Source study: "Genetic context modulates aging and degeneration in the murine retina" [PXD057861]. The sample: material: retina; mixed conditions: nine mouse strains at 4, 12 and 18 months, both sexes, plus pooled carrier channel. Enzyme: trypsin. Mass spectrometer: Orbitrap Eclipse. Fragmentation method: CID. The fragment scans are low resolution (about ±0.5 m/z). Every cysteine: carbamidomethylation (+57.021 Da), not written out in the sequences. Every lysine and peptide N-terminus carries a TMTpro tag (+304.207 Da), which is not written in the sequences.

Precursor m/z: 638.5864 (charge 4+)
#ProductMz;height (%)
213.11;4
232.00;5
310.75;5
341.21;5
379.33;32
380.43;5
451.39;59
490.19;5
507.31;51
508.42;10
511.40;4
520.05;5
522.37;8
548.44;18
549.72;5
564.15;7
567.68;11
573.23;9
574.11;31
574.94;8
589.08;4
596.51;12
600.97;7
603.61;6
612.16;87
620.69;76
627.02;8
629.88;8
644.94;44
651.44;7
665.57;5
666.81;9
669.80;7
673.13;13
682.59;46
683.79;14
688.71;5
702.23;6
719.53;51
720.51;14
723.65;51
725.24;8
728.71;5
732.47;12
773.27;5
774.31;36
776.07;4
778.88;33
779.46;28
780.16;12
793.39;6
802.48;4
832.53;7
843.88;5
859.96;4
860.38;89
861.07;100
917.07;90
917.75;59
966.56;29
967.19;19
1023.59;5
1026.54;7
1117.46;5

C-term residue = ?
R = arginine.

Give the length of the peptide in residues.
Number of residues: 19.

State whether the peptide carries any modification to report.
No.

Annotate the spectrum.
917.07 -> b13++; 860.38 -> b12++; 719.53 -> y6+; 507.31 -> y4+; 778.88 -> b11++; 379.33 -> y3+; 966.56 -> b14++; 548.44 -> b2-H2O+; 720.51 -> y6+ M+1; 673.13 -> b9++; 508.42 -> y4+ M+1; 522.37 -> b6++; 832.53 -> y7+; 380.43 -> y3+ M+1; 310.75 -> y5++

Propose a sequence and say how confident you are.
1. NFQIVHADDPDYIVLQFGR - 0.99

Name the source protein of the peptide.
Tubby-related protein 1 (Tulp1, Q9Z273), residues 491 to 509.